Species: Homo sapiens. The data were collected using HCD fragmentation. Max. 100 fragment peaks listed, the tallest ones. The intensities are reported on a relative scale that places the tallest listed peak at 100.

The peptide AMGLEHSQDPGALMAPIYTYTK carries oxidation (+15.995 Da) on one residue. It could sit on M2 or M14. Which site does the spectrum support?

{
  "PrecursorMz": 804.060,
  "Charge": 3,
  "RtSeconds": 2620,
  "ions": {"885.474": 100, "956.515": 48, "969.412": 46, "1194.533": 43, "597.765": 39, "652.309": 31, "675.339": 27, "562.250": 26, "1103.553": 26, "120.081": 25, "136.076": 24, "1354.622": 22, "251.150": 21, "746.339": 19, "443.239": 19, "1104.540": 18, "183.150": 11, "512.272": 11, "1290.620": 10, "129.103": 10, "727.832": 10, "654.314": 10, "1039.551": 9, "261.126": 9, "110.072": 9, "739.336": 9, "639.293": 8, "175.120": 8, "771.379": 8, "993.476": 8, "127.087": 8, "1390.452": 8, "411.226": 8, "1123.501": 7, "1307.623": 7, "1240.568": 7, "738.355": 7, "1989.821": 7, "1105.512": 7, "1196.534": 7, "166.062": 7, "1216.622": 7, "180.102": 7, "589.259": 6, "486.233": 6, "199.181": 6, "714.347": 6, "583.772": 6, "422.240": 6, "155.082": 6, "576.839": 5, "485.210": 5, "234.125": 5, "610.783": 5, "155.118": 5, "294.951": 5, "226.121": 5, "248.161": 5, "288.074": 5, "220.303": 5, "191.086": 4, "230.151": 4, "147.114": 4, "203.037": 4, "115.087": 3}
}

b12(2+) at 597.765, b9 at 969.412 and b12 at 1194.533 can be matched with the modification on M14, but not with it on M2. The location is M14: AMGLEHSQDPGALM(+15.99)APIYTYTK.

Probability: 99%
Explained peaks: 110.072 is immonium H, 127.087 is internal PG-CO, 129.103 is y1-H2O, 136.076 is immonium Y, 147.114 is y1, 155.082 is internal PG, 226.121 is internal PGA, 230.151 is y2-H2O, 248.161 is y2, 261.126 is internal LM(+15.99), 411.226 is y3, 443.239 is y7(2+), 485.210 is b9(2+), 512.272 is y4, 562.250 is b11(2+), 589.259 is b12-NH3(2+), 597.765 is b12(2+), 639.293 is b6, 654.314 is b13(2+), 675.339 is y5, 727.832 is b14(2+), 885.474 is y7, 956.515 is y8, 969.412 is b9, 1039.551 is y9-CH4SO, 1103.553 is y9, 1104.540 is y20(2+), 1123.501 is b11, 1194.533 is b12, 1216.622 is y10, 1307.623 is b13